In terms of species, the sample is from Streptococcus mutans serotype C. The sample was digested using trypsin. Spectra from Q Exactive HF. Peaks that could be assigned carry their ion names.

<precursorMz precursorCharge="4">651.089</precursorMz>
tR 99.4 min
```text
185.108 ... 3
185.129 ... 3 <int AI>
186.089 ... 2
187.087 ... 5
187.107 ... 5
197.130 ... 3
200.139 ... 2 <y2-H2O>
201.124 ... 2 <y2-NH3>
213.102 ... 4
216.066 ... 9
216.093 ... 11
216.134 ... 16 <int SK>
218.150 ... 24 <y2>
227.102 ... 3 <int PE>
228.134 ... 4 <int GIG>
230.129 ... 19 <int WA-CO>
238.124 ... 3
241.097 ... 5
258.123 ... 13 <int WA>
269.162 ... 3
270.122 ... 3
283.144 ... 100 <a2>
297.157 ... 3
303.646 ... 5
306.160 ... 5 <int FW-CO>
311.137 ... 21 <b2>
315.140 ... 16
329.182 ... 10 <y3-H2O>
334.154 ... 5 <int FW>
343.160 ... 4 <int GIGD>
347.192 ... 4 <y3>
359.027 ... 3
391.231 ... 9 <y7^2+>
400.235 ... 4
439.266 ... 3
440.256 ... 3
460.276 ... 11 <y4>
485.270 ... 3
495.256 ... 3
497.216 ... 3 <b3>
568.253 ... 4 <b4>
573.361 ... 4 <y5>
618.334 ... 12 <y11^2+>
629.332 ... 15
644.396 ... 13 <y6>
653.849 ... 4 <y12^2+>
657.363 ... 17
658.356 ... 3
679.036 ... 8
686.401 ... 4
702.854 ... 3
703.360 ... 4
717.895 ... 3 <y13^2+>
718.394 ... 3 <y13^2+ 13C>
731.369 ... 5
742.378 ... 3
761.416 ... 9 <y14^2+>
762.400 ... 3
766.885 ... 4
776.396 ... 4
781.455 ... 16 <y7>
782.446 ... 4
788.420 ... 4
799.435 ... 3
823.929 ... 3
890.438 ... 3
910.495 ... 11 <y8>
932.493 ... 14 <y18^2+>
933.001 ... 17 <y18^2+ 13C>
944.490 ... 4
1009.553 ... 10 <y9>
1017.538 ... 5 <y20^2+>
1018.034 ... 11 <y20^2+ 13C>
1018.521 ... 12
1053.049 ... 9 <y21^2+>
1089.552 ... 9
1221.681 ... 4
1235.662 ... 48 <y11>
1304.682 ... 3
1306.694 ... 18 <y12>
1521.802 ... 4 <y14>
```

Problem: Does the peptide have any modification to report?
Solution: Nope.

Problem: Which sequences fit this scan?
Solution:
#1 YFWAGIGDGISKAPEVEHAILEAK (prob. 99%)

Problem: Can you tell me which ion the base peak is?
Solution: m/z: 283.144 | Ion: a2 | Description: the first 2 residues (YF), charge 1+, minus CO